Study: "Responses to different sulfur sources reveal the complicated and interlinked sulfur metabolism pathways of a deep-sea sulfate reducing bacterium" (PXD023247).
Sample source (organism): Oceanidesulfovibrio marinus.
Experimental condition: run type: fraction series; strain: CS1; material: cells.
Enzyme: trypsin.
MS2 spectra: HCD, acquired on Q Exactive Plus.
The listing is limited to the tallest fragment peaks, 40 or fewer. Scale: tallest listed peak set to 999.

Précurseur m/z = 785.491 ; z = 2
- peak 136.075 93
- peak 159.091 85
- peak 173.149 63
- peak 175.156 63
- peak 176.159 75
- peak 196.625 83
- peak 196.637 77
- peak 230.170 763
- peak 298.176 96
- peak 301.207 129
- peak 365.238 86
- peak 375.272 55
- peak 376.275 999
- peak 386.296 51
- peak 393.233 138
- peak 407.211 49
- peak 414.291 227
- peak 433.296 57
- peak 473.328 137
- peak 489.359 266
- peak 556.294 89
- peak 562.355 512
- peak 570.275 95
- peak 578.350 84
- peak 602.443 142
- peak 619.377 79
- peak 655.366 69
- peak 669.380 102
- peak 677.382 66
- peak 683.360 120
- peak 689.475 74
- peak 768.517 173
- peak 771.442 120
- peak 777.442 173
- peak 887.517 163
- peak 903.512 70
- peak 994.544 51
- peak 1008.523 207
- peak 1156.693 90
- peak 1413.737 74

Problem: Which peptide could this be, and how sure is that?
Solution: (tmt)-ALPEVIVWGK(tmt)
Confidence: very high
Could also be: nothing close

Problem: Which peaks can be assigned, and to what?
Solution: 159.091 is Imm-W | 230.170 is intact tag | 301.207 is b1 | 376.275 is y1 | 386.296 is a2 | 414.291 is b2 | 433.296 is y2 | 619.377 is y3 | 1156.693 is y8

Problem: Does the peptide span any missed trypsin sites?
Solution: Count: 0.

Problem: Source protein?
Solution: Choloylglycine hydrolase/NAAA C-terminal domain-containing protein (DQK91_19730, A0A6P1ZCF4), residues 165 to 174 (other genes whose proteins hold it: 1).

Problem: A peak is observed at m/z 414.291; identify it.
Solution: The ion b2 gives the peak at m/z 414.291; it corresponds to the first 2 residues (AL), charge 1+.